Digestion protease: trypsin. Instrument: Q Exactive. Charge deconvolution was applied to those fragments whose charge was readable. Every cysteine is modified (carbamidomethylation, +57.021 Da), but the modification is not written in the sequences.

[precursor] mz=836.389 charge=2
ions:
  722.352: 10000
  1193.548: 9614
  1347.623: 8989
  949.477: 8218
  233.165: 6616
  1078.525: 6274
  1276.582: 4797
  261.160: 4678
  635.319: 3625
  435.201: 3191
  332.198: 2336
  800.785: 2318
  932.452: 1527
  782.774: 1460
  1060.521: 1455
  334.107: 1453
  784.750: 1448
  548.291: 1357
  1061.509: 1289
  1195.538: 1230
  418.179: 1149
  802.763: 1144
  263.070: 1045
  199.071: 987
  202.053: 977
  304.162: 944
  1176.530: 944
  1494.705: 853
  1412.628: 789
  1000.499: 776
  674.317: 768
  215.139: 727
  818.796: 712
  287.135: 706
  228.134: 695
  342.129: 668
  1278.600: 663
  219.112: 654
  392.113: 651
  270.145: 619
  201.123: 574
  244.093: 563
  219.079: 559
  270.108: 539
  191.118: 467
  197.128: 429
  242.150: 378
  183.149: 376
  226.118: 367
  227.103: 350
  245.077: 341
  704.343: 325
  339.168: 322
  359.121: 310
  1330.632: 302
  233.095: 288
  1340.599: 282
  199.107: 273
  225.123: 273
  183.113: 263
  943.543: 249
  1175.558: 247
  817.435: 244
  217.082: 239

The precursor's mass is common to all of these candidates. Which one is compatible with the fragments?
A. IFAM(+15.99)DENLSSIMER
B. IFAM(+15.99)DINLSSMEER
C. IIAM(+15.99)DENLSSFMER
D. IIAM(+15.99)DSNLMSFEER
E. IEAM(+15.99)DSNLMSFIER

A, peptide IFAM(+15.99)DENLSSIMER. The b and y ions that match come to 11 for A, 6 for B, 2 for C, 1 for D and 1 for E.

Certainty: 0.99
Fragment annotation: 183.113 [internal-LS-H2O]; 191.118 [internal-FA-CO]; 201.123 [internal-LS]; 217.082 [internal-DE-CO]; 219.079 [internal-AM(+15.99)]; 219.112 [internal-FA]; 228.134 [internal-NL]; 233.165 [a2]; 244.093 [internal-EN]; 245.077 [internal-DE]; 261.160 [b2]; 263.070 [internal-M(+15.99)D]; 287.135 [y2-NH3]; 304.162 [y2]; 332.198 [b3]; 334.107 [internal-AM(+15.99)D]; 359.121 [internal-DEN]; 392.113 [internal-M(+15.99)DE]; 418.179 [y3-NH3]; 435.201 [y3]; 548.291 [y4]; 635.319 [y5]; 704.343 [y6-H2O]; 722.352 [y6]; 817.435 [y7-H2O]; 932.452 [y8-NH3]; 949.477 [y8]; 1060.521 [y9-H2O]; 1061.509 [y9-NH3]; 1078.525 [y9]; 1176.530 [y10-NH3]; 1193.548 [y10]; 1276.582 [y11-CH4SO]; 1340.599 [y11]; 1347.623 [y12-CH4SO]